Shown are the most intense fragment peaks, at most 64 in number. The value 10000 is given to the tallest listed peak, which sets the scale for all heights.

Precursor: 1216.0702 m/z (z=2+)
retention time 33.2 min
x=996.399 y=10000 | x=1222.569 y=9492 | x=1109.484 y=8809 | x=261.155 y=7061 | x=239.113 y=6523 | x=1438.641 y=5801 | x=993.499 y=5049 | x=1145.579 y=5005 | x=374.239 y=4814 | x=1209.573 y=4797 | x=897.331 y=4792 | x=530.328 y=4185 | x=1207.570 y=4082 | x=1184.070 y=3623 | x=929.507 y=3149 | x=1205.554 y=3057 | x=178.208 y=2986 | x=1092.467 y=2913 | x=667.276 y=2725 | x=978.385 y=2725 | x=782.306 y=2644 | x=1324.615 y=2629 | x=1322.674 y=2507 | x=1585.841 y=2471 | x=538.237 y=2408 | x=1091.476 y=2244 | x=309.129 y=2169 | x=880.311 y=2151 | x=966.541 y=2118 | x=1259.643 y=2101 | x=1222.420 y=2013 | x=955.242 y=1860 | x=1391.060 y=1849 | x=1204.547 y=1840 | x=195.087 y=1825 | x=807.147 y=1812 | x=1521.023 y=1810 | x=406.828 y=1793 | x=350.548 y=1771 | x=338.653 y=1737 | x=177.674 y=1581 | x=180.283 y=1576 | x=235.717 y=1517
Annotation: y2 261.155, y3 374.239, y5 530.328, y10 993.499, y12 1209.573, b2 239.113, b5 538.237, b6 667.276, b7 782.306, b8 897.331, b9 996.399, b10 1109.484, b11 1222.569, b13 1438.641, y10-CH4SO 929.507, y12-CH4SO 1145.579, y16-CH4SO 1585.841, b8-NH3 880.311, b9-H2O 978.385, b10-H2O 1091.476, b10-NH3 1092.467, b11-H2O 1204.547, prec-CH4SO 2+ 1184.070
Proposed peptide: HTNANEDDVLITDGTGM[+15.9949]TGVINK, probability 0.99
Calculated monoisotopic mass: 2430.1333 Da
Precursor error: -3.1 ppm
Matched intensity: 71%
Cleavages seen: 12 of 22
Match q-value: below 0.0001
Protein match: Aminotransferase, class V (Fjoh_2795, A5FG50)
Species: Flavobacterium johnsoniae

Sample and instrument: The sample is from Flavobacterium johnsoniae UW101. Recorded for this sample: strain: UW101; extract: SDS-PAGE gel bands, trypsin digest. Peptides were generated by digestion with trypsin. Spectra were acquired on Orbitrap Fusion Lumos.